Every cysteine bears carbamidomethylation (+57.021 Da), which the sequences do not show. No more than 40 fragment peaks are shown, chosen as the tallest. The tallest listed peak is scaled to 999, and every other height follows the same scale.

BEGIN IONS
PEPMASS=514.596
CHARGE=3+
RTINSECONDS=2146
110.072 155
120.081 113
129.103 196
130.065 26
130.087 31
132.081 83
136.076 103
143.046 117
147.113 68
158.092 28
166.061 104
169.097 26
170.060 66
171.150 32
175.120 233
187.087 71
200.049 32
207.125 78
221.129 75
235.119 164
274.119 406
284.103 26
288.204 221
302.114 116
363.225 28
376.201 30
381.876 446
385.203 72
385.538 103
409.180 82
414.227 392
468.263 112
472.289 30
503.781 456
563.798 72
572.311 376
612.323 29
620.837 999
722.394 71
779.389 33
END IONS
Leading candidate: DWPHAGRPAHELR, probability 0.99
Mods: none; Chemical formula: C68H100N24O18; Theoretical neutral mass: 1540.7647 Da; Share of listed intensity explained: 75%; Protein's organism: Homo sapiens; Residues the ladder does not order: D1-W2, G6-R7, P8-E11
What each peak is:
immonium H: 110.07
y1-NH3: 158.09
int PA: 169.10
y1: 175.12
int PH-CO: 207.13
int PH: 235.12
a2: 274.12
b2-H2O: 284.10
y2: 288.20
b2: 302.11
y10^3: 381.88
y11^3: 414.23
y8^2: 468.26
y9^2: 503.78
y10-NH3^2: 563.80
y10^2: 572.31
y11-NH3^2: 612.32
y11^2: 620.84
y6: 722.39

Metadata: The sample was taken from Homo sapiens. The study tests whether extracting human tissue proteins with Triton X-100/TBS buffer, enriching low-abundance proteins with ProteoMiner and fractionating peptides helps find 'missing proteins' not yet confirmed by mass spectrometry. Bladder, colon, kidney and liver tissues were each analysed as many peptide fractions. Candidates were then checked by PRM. Recorded for this sample: material: bladder tissue; method: LC-MS/MS, Q Exactive HF. Proteolytic enzyme: trypsin. These are HCD spectra.